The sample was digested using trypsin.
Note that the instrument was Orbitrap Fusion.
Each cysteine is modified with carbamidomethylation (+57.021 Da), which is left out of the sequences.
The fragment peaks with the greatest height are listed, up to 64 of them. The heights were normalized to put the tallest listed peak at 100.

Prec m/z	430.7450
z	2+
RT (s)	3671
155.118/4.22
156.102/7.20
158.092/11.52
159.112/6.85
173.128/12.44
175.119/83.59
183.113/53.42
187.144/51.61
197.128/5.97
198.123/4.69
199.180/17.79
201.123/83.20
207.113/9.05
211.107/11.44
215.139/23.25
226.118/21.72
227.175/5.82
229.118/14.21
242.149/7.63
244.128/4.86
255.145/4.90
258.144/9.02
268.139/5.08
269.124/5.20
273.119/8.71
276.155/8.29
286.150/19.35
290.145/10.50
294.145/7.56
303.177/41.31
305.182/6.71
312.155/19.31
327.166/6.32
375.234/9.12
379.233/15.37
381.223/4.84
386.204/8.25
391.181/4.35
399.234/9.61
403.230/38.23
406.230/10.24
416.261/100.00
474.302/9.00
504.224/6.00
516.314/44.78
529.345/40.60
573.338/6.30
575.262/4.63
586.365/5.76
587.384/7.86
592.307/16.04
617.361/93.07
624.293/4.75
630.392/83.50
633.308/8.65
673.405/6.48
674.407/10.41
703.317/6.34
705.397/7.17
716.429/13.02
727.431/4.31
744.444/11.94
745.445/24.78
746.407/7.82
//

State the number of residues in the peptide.
8 residues.

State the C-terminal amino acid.
It is arginine (R).

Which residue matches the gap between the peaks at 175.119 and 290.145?
Taking the difference yields 115.026, in agreement with aspartate (D), residue mass 115.027.

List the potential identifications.
1. GSVTLLDR - 0.99

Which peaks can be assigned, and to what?
175.12 y(1) +R, 290.15 y(2) +D, 403.23 y(3) +L, 516.31 y(4) +L, 617.36 y(5) +T, 716.43 y(6) +V, 244.13 b(3) +GSV, 158.09 y(1)-NH3, 273.12 y(2)-NH3, 386.20 y(3)-NH3, 226.12 b(3)-H2O, 327.17 b(4)-H2O

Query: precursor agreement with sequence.
Theoretical m/z 430.7454; mass error -1.0 ppm.

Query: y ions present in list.
y1, y2, y3, y4, y5 and y6.

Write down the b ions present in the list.
b3.